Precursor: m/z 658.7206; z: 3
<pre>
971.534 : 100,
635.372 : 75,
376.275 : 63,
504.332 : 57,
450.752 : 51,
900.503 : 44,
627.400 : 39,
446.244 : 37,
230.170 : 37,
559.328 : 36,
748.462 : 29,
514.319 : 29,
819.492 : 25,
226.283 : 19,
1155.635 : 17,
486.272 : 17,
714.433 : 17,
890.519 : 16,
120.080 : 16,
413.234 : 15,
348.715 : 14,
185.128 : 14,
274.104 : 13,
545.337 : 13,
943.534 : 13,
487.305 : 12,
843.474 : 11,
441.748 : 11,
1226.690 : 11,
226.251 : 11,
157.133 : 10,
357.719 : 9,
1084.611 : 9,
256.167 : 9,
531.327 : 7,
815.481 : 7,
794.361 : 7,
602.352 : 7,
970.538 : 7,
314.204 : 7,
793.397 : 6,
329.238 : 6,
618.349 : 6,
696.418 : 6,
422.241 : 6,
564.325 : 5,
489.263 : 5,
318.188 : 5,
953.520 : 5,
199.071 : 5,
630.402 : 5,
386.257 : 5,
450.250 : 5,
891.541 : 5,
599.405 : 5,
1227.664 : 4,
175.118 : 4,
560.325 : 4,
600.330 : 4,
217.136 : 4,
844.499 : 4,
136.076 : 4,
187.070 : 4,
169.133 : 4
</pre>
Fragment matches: [(376.275, "y1+ +K(+229.16)"), (504.332, "y2+ +Q"), (635.372, "y3+ +M"), (318.188, "y3++"), (748.462, "y4+ +I"), (819.492, "y5+ +A"), (890.519, "y6+ +A"), (329.238, "b1+ +(+229.16)-V"), (386.257, "b2+ +G"), (514.319, "b3+ +Q"), (627.400, "b4+ +L"), (714.433, "b5+ +S"), (843.474, "b6+ +E"), (900.503, "b7+ +G"), (971.534, "b8+ +A"), (1084.611, "b9+ +I"), (1155.635, "b10+ +A"), (1226.690, "b11+ +A"), (487.305, "y2-NH3+"), (618.349, "y3-NH3+"), (696.418, "b5-H2O+"), (953.520, "b8-H2O+"), (599.405, "a4+"), (815.481, "a6+"), (943.534, "a8+"), (157.133, "int. AI-CO"), (185.128, "int. AI"), (187.070, "int. EG"), (274.104, "int. SEG"), (230.170, "cleaved tag")]
Potential peptides: {"(+229.16)-VGQLSEGAIAAIMQK(+229.16)": "99%"}
Modified residues: a TMT 6/10/11-plex tag on the N-terminus and a TMT 6/10/11-plex tag on K15
Molecular formula: C81[13C]8H154N20[15N]2O25S
Precursor error: +0.7 ppm
Matched intensity: 65%
Cleavages seen: 14 of 14
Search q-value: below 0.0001
Protein match: Replication protein A 70 kDa DNA-binding subunit (RPA1, P27694)
Residues: 2-16
Species: Homo sapiens
Neutral mass: 1973.140 Da

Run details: Species: Homo sapiens. The sample: strain: SaOS-2; material: osteosarcoma cells; tmt mix: MST4 overexpression and empty vector control, three replicates each. Cleavage enzyme: trypsin. The instrument in this experiment was Orbitrap Fusion; ions were fragmented by HCD.